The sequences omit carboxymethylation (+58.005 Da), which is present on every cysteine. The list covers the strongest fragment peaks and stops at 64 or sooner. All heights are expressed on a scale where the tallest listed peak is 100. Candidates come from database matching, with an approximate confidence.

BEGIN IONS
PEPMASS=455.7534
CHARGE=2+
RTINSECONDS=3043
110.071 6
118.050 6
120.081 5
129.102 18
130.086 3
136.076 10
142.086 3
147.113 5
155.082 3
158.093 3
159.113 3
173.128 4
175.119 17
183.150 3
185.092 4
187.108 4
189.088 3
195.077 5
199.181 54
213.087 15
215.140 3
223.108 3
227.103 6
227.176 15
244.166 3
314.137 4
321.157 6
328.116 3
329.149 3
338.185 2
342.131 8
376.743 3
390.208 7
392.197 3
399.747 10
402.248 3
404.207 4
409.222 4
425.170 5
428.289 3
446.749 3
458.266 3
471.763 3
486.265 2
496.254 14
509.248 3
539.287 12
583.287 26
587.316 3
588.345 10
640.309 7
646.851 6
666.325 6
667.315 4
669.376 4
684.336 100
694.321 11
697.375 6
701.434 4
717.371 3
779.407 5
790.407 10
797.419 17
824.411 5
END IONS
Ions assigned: 175.119 is y1+, 338.185 is y2+, 409.222 is y3+, 496.254 is y4+, 583.287 is y5+, 684.336 is y6+, 797.419 is y7+, 227.176 is b2+, 158.093 is y1-NH3+, 321.157 is y2-NH3+, 392.197 is y3-NH3+, 666.325 is y6-H2O+, 667.315 is y6-NH3+, 779.407 is y7-H2O+, 390.208 is y7-H2O++, 199.181 is a2+, 446.749 is p-H2O++, 189.088 is internal TS, 215.140 is internal LT, 136.076 is immonium Y
Leading candidate: LLTSSAYR
ID confidence: very strong, 99%
Mods: none | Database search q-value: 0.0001 | Protein: ARF GTPase-activating protein GIT2 (GIT2, Q14161) | Protein positions: 702-709 | Protein's organism: Homo sapiens | Measured neutral mass: 909.492 Da | Order not shown by the fragments: none

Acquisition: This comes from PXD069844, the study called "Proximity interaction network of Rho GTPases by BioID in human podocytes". The sample was taken from Homo sapiens. Sample conditions: material: immortalized podocytes, streptavidin pulldown; treatment: BioID bait Cdc42; genotype: wild type. The sample was digested using trypsin. The measurements were made on Orbitrap Fusion.